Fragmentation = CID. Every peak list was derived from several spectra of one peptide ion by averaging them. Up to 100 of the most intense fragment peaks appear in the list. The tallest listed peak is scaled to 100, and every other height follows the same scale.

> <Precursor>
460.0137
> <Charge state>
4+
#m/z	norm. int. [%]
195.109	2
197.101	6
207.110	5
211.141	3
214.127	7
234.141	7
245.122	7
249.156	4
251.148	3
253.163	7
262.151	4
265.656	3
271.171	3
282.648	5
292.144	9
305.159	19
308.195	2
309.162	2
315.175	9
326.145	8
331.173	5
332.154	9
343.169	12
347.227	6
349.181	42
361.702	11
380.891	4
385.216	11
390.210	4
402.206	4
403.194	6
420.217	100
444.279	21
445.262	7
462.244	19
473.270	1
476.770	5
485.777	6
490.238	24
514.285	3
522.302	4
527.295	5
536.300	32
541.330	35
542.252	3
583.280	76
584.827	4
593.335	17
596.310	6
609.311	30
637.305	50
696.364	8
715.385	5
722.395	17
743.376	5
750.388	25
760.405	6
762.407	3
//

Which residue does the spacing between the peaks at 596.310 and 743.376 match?
Gap 147.066: phenylalanine (F), residue mass 147.068.

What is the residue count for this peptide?
Residue count: 16.

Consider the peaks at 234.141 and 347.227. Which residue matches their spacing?
A residue mass of 113.084, that of leucine or isoleucine (L/I), matches the observed gap of 113.086.

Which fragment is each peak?
ion	m/z
y2	234.141
y3	347.227
y4	444.279
y5	541.330
y5(2+)	271.171
b3	385.216
b5	596.310
b6	743.376
b8(2+)	485.777
b9(2+)	536.300
b10(2+)	584.827
b10(3+)	390.210
y4-NH3(2+)	214.127
b2-NH3	253.163
b8-H2O(2+)	476.770
b9-H2O(2+)	527.295
a6	715.385
internal PPL	308.195
internal PQPP	420.217

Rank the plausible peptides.
IRDPNFKVTPQPPLSK
Posterior probability: 0.99